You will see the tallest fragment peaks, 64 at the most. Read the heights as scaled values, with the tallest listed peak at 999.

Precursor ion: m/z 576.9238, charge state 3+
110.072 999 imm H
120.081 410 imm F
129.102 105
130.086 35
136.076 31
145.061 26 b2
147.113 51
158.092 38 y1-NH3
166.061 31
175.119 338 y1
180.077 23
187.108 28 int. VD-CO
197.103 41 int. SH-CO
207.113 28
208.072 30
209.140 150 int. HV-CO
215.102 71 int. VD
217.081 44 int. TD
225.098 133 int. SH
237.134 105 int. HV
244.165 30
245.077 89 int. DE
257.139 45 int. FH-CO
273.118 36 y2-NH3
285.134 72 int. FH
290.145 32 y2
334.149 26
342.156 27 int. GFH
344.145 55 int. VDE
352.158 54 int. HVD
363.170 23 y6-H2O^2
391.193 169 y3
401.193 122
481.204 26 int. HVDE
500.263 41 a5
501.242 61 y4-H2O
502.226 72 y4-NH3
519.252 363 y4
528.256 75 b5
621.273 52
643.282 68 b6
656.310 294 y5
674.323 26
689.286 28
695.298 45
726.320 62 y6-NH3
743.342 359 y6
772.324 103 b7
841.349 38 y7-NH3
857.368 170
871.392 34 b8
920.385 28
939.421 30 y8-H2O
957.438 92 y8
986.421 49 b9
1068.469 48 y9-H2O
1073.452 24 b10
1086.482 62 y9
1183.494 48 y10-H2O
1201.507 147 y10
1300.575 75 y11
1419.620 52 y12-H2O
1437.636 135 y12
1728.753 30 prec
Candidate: SGFHVDEVDSHQTDR
Confidence: very strong, 99%
Modifications: none
Chemical formula: C71H105N23O28
Monoisotopic mass: 1727.7499 Da
Mass error: -0.2 ppm
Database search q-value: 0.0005

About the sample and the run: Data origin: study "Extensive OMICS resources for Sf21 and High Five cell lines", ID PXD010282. Species listed for the study: Spodoptera frugiperda and Trichoplusia ni. The sample: strain: Sf21; material: cells; extract: tryptic peptides, high pH reversed-phase prefractionated; method: MaxQuant Andromeda peak list, HCD FTMS. Digestion enzyme: trypsin. Multiply charged fragments may be listed at their singly charged m/z, since the data were charge-deconvoluted.